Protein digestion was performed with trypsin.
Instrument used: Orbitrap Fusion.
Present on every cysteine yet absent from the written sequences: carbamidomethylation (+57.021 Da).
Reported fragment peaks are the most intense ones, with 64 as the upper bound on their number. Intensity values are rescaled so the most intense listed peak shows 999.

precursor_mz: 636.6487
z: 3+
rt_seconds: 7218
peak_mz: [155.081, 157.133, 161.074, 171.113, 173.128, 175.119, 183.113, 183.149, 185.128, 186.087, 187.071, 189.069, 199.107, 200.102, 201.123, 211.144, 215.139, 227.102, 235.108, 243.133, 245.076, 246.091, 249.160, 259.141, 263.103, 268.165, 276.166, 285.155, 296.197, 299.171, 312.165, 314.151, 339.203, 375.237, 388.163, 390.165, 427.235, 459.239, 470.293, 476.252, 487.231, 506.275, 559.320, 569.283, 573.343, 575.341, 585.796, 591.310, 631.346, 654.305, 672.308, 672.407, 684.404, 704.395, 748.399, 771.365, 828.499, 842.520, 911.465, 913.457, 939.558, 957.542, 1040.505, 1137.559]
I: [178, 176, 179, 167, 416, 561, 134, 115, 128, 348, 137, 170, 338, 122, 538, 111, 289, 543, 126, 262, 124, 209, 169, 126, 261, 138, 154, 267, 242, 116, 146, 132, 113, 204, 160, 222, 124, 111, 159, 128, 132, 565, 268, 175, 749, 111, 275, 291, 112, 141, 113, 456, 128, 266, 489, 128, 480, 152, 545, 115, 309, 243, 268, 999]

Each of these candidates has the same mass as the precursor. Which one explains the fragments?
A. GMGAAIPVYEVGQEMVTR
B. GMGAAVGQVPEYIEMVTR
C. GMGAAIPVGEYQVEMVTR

Final answer: B, GMGAAVGQVPEYIEMVTR. b and y ions with a match: 7 for A, 14 for B and 7 for C.

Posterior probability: 0.99
Ion assignments: 1137.559 y9, 506.275 y4, 175.119 y1, 911.465 y7, 748.399 y6, 1040.505 y8, 285.155 internal VGQ, 390.165 internal PEY, 246.091 b3, 375.237 y3, 161.074 a2, 569.283 y9²⁺, 189.069 b2, 388.163 b5, 276.166 y2, 654.305 b8-H2O, 487.231 b6, 259.141 y2-NH3, 200.102 internal GAA, 299.171 internal GAAV, 672.308 b8, 459.239 a6